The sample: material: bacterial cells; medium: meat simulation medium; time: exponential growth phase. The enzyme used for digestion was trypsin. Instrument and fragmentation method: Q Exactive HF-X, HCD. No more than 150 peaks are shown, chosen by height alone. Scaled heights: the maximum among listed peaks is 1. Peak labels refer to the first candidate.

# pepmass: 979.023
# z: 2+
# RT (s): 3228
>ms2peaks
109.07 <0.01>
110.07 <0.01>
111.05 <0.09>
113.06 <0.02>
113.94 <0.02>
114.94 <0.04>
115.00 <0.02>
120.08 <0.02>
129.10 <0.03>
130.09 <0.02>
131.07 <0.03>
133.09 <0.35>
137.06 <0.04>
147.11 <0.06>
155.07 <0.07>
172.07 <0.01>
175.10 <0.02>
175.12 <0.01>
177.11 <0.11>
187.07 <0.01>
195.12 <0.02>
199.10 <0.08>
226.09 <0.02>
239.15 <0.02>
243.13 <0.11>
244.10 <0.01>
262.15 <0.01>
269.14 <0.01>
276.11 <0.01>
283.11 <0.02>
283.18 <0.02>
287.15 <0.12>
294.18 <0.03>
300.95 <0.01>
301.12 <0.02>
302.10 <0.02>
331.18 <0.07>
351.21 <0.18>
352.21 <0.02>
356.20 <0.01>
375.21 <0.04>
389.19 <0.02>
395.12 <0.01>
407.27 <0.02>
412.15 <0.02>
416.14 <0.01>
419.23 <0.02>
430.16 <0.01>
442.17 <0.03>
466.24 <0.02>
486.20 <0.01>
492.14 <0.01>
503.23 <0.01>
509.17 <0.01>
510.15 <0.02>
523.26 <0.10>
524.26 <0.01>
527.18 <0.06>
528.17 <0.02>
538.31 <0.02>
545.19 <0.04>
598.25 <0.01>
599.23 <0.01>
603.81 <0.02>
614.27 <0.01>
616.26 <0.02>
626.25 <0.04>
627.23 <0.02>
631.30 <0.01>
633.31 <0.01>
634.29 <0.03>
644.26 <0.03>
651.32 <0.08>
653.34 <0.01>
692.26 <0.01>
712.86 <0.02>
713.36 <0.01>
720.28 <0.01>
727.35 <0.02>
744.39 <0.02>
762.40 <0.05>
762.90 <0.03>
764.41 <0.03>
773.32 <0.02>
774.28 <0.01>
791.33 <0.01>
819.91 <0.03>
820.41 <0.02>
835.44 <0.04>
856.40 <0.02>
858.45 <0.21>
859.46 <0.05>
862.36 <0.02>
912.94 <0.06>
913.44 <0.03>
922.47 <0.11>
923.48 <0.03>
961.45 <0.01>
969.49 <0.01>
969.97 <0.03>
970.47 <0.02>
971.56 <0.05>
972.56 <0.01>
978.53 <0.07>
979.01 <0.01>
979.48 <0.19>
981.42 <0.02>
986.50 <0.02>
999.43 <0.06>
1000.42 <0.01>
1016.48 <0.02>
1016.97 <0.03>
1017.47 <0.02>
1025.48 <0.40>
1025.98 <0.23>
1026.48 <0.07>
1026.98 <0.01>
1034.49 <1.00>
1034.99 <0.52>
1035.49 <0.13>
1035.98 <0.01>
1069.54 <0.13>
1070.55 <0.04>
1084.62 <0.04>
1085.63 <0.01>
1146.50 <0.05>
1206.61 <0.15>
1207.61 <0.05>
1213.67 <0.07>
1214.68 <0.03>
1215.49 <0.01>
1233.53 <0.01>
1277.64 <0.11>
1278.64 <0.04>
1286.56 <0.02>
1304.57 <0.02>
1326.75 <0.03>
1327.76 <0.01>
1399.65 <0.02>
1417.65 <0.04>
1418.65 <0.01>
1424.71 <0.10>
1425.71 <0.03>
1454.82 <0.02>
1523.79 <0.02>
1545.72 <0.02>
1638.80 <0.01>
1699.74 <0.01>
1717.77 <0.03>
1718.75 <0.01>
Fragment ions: 172.07 is b2, 175.12 is y1, 226.09 is b3-NH3, 262.15 is y2, 356.20 is b4, 486.20 is b5-NH3, 503.23 is b5, 614.27 is b6-NH3, 631.30 is b6, 727.35 is b7-NH3, 744.39 is b7, 856.40 is b8-NH3, 858.45 is y8, 859.46 is y8 iso1, 969.49 is b9-NH3, 986.50 is b9, 1084.62 is y10, 1085.63 is y10 iso1, 1213.67 is y11, 1214.68 is y11 iso1, 1326.75 is y12, 1327.76 is y12 iso1, 1454.82 is y13
Call: NGALM(+15.99)QIELLPNSANISR
Confidence: high
Could also be: none
Molecular formula: C82H141N25O28S; Matched intensity: 9%; Backbone bonds with an ion: 10 of 17; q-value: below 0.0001; Residues whose order the peaks leave open: N1-G2, A3-L4, P11-I16